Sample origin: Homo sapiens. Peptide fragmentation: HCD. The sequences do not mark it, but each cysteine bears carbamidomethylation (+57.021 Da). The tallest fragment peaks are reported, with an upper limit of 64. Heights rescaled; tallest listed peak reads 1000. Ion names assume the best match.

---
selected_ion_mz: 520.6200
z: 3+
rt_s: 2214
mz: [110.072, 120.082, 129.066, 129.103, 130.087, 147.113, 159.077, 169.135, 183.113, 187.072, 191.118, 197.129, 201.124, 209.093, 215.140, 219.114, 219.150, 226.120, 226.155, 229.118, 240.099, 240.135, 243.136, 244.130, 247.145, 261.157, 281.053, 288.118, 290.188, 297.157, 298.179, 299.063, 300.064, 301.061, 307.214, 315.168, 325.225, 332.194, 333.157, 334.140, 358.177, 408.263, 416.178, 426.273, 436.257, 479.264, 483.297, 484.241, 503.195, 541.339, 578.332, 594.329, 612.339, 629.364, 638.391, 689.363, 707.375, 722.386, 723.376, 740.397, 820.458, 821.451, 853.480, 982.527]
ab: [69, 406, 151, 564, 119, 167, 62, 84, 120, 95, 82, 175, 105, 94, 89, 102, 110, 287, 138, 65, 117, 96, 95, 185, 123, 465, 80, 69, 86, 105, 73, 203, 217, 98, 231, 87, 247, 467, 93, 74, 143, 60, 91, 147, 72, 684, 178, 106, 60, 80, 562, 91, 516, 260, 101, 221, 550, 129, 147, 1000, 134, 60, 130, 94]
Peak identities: 147.113: y1 +K, 261.157: y2 +N, 332.194: y3 +A, 479.264: y4 +F, 240.135: y4 2+, 578.332: y5 +V, 707.375: y6 +E, 820.458: y7 +I, 226.155: b2 +KP, 325.225: b3 +V, 426.273: b4 +T, 483.297: b5 +G, 612.339: b6 +E, 740.397: b7 +Q, 853.480: b8 +I, 982.527: b9 +E, 129.103: y1-H2O, 130.087: y1-NH3, 244.130: y2-NH3, 315.168: y3-NH3, 689.363: y6-H2O, 307.214: b3-H2O, 408.263: b4-H2O, 594.329: b6-H2O, 722.386: b7-H2O, 723.376: b7-NH3, 159.077: internal TG, 169.135: internal PV-CO, 183.113: internal VT-H2O, 187.072: internal GE, 191.118: internal FA-CO, 197.129: internal PV, 201.124: internal VT, 215.140: internal IE-CO, 219.114: internal FA, 219.150: internal VF-CO, 229.118: internal EV, 243.136: internal IE, 247.145: internal VF, 288.118: internal TGE, 298.179: internal PVT, 333.157: internal FAN, 416.178: internal TGEQ, 484.241: internal PVTGE, 120.082: imm. F
Sequences that fit:
1) KPVTGEQIEVFANK, probability 0.99
Elemental formula: C70H114N18O22 | Monoisotopic mass: 1558.8355 Da | Intensity explained: 80% | Cleavages seen: 12 of 13 | Taxon: Homo sapiens | Observed mass: 1558.838 Da | Residues whose order the peaks leave open: K1-P2